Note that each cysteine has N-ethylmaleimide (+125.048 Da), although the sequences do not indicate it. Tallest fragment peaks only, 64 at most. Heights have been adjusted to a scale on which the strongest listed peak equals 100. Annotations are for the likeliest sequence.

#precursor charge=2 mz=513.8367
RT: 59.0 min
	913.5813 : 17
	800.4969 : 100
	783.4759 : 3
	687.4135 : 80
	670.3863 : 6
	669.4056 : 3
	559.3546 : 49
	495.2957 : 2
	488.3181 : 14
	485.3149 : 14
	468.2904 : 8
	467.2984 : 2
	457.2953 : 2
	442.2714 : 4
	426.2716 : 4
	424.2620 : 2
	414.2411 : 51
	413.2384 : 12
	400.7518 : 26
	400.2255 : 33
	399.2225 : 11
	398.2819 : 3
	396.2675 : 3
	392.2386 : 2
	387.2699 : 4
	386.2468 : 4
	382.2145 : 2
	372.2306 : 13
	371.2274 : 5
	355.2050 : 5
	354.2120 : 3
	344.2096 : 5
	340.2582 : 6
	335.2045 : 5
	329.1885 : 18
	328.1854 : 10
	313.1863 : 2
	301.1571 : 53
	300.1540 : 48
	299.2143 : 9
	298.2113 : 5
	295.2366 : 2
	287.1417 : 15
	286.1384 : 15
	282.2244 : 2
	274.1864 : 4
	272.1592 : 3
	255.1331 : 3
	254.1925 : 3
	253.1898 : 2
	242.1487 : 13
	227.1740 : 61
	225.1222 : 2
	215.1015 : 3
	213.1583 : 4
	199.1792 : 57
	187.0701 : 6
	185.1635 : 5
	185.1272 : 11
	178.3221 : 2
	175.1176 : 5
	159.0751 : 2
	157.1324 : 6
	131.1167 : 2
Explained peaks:
* 175.1176 = y1
* 274.1864 = y2
* 387.2699 = y3
* 488.3181 = y4
* 559.3546 = y5
* 687.4135 = y6
* 344.2096 = y6^2
* 800.4969 = y7
* 400.7518 = y7^2
* 913.5813 = y8
* 457.2953 = y8^2
* 227.1740 = b2
* 340.2582 = b3
* 669.4056 = y6-H2O
* 670.3863 = y6-NH3
* 335.2045 = y6-H2O^2
* 783.4759 = y7-NH3
* 392.2386 = y7-NH3^2
* 199.1792 = a2
* 185.1635 = IV-CO internal
* 213.1583 = IV internal
* 242.1487 = IQ internal
* 313.1863 = IQA internal
* 426.2716 = LIQA internal
Likeliest peptide: ILIQATIVR
Confidence in the match: 99%
Next best: nothing close
PTMs: none
Molecular formula: C47H87N13O12
Theoretical neutral mass: 1025.6597 Da
Precursor mass error: -0.8 ppm
Cleavages seen: 8 of 8
Residues the ladder does not order: none

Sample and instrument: Species listed for the study: Yarrowia lipolytica and Rhodotorula toruloides. Sample details: strain: IFO0880; material: cells; method: label-free data-dependent acquisition, Orbitrap Fusion Lumos. Enzymatic digestion was performed using trypsin. The data were collected using HCD fragmentation.